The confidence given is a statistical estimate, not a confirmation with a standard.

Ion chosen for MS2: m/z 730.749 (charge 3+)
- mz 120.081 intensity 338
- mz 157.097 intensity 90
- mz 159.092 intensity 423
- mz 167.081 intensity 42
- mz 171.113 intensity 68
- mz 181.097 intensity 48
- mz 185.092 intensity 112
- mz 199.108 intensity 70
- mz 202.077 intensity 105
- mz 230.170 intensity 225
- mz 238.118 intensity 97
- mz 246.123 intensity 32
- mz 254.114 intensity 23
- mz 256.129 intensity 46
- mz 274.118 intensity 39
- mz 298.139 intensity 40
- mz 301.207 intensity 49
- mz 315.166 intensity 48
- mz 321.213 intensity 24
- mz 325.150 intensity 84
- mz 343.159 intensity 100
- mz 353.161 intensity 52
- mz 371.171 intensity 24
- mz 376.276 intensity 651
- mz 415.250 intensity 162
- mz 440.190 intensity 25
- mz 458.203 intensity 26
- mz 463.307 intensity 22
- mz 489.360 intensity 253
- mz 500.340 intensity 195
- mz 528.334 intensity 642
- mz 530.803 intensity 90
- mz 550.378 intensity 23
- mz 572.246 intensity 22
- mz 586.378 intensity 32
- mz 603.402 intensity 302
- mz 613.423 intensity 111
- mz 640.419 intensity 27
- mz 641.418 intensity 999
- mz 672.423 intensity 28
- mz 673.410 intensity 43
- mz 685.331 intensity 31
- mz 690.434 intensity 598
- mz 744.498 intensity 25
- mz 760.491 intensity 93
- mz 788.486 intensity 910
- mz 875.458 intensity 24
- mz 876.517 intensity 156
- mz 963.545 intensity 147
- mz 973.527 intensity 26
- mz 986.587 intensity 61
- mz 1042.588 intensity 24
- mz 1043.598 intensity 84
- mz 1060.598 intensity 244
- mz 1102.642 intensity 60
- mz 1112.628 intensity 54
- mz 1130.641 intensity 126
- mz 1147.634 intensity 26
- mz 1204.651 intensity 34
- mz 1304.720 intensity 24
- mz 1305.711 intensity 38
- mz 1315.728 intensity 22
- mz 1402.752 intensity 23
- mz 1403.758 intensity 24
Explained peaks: 120.081 (imm. F), 157.097 (int(SP-CO)), 159.092 (imm. W), 167.081 (int(SP-H2O)), 171.113 (int(PT-CO)), 181.097 (int(PT-H2O)), 185.092 (int(SP)), 199.108 (int(PT)), 230.170 (tag ion), 238.118 (int(PTG-H2O)), 246.123 (int(SW-CO)), 256.129 (int(PTG)), 274.118 (int(SW)), 301.207 (b1), 315.166 (int(SNI)), 343.159 (int(PTGS)), 353.161 (int(PSW-H2O)), 371.171 (int(PSW)), 376.276 (y1), 415.250 (b2), 458.203 (int(SPSW)), 489.360 (y2), 500.340 (a3), 528.334 (b3), 530.803 (y7++), 572.246 (int(PSWSN)), 586.378 (y3-NH3), 603.402 (y3), 613.423 (a4), 641.418 (b4), 672.423 (y4-H2O), 673.410 (y4-NH3), 685.331 (int(PSWSNI)), 690.434 (y4), 760.491 (a5), 788.486 (b5), 876.517 (y5), 963.545 (y6), 986.587 (b7), 1042.588 (y7-H2O), 1060.598 (y7), 1102.642 (a9), 1112.628 (b9-H2O), 1130.641 (b9), 1147.634 (y8), 1204.651 (y9), 1305.711 (y10), 1402.752 (y11), 1403.758 (y11 isotope)
Call: (tmt)-ANIIFPTGSPSWSNIK(tmt) - 50% or (tmt)-ANLIFPTGSPSWSNIK(tmt) - 50%
The sequence fits with Ile and with Leu.
Neutral mass: 2189.225 Da

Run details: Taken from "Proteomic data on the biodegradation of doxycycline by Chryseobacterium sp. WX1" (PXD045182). Organism of origin: Chryseobacterium sp. P567. Conditions of this sample: strain: WX1; material: cells; time: 24 h; medium: doxycycline degradation medium. Protein cleavage by trypsin. Instrument and fragmentation method: Orbitrap Exploris 480, HCD.